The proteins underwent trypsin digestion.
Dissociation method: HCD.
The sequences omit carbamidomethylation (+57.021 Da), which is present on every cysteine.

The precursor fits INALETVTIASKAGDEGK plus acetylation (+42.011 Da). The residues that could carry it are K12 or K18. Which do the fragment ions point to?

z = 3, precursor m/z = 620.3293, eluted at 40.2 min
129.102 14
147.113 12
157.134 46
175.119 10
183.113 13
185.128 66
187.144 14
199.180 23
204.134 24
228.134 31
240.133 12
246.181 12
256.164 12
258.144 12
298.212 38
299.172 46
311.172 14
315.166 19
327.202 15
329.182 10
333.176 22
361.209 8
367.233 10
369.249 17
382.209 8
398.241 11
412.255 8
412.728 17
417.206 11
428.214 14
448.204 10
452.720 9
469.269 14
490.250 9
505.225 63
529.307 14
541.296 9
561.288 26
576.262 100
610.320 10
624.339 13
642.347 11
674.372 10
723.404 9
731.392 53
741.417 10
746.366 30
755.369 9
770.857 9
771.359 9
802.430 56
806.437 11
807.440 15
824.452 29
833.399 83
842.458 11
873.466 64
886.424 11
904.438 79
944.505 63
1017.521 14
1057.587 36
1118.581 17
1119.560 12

The fragment evidence, y2 at 204.134, y5 at 505.225 and y6 at 576.262, agrees with K12 but not with K18. With the modification at K12, the peptide reads INALETVTIASK(+42.01)AGDEGK.

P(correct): 90%
What each peak is: 129.10: y1-H2O, 147.11: y1, 157.13: internal-AL-CO, 185.13: internal-AL, 204.13: y2, 228.13: b2, 240.13: internal-SK(+42.01)-H2O, 258.14: internal-SK(+42.01), 299.17: b3, 311.17: internal-ASK(+42.01)-H2O, 315.17: y3-H2O, 329.18: internal-ASK(+42.01), 333.18: y3, 412.26: b4, 417.21: y8(2+), 428.21: internal-NALE, 448.20: y4, 452.72: y9(2+), 505.23: y5, 541.30: b5, 576.26: y6, 624.34: b6-H2O, 642.35: b6, 723.40: b7-H2O, 741.42: b7, 746.37: y7, 824.45: b8-H2O, 833.40: y8, 842.46: b8, 886.42: y9-H2O, 904.44: y9, 1017.52: y10